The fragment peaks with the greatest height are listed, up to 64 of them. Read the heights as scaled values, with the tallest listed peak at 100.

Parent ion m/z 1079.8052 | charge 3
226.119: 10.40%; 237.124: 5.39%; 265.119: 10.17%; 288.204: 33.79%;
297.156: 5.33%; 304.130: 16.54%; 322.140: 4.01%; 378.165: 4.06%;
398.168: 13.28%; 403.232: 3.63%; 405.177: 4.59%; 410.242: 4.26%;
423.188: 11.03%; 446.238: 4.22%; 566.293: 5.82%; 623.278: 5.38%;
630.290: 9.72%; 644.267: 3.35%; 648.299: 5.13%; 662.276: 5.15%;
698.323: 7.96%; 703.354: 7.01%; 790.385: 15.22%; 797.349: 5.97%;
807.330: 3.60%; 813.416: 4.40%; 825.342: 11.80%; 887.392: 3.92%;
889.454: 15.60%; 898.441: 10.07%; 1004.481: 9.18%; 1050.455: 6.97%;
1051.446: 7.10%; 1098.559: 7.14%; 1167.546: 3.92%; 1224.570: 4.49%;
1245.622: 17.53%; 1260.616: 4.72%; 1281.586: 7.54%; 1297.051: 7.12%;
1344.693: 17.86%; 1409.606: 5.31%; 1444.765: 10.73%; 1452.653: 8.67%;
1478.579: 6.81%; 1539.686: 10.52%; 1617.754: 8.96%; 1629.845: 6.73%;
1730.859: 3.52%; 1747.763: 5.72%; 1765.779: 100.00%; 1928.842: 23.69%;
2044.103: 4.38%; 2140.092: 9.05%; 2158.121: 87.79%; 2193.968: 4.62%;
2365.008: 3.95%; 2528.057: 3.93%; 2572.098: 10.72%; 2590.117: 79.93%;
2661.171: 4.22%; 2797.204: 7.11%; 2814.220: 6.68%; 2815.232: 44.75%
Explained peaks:
630.29 y5
2590.12 b23-H2O
Peptide candidates: {"VM[Oxidation]TYGDIAEWLAGEDPPEGC[Carbamidomethyl]REDDPGWR": "60%", "MTC[Carbamidomethyl]GFNSIGC[Carbamidomethyl]GFRPGNFSC[Carbamidomethyl]VSAC[Carbamidomethyl]GPRPSR as its M+1 isotope": "5%"}
Precursor neutral mass: 3236.394 Da

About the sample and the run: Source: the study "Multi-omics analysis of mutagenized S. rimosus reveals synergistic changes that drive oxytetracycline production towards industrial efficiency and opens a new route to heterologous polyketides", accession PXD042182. Organism: Streptomyces rimosus subsp. rimosus. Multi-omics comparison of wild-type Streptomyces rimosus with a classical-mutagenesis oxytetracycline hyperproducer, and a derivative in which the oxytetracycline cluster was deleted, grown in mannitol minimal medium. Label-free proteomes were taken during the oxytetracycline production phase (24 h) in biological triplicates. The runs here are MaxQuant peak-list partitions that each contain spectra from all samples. Sample conditions: material: cells. For digestion, trypsin was used. Instrument of acquisition: Q Exactive HF. The peak lists were processed by MaxQuant, which moves fragments of known charge to their 1+ m/z.